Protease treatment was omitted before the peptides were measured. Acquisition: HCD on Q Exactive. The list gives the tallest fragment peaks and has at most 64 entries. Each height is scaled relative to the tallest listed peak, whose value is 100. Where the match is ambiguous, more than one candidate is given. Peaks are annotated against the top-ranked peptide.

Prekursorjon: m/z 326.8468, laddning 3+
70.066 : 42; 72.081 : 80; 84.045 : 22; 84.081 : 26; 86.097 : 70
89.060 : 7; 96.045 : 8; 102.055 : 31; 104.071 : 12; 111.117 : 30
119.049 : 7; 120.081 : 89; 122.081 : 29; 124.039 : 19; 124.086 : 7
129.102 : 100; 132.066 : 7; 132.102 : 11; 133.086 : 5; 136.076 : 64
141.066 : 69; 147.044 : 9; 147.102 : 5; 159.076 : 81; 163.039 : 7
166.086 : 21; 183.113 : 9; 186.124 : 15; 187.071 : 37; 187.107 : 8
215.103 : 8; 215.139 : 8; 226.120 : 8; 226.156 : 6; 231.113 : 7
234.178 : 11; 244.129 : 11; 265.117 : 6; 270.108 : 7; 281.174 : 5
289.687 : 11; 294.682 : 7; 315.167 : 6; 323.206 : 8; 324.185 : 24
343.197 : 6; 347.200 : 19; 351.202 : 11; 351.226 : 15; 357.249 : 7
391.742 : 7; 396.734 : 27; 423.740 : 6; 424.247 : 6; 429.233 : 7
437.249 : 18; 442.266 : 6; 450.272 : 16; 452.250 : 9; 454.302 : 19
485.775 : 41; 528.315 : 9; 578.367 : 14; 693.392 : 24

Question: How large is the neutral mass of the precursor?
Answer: 977.519 Da, which is the difference m/z − 1.00728 multiplied by 3.

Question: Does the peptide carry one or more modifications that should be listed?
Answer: No modification to report.

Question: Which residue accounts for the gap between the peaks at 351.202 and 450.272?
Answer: A gap of 99.070 fits valine (V), residue mass 99.068.

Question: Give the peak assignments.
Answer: 120.081: imm F, 159.076: a2, 72.081: imm V, 187.071: b2, 102.055: imm E, 396.734: y7++, 84.081: imm K-NH3, 693.392: y6, 84.045: imm E-H2O, 166.086: y1, 347.200: y6++, 450.272: y4, 578.367: y5, 289.687: y5++, 351.202: y3, 452.250: y8-H2O++, 442.266: VDKV internal, 343.197: VDK internal, 281.174: y5-NH3++

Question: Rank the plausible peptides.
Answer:
* GEVDKVGKF | 99%

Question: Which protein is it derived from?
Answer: Sacsin (SACS, Q9NZJ4), residues 1548 to 1556.

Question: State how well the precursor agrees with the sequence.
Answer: Expected m/z 326.8467; deviation +0.4 ppm.

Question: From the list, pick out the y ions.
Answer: y1, y3, y4, y5, y6 and y7.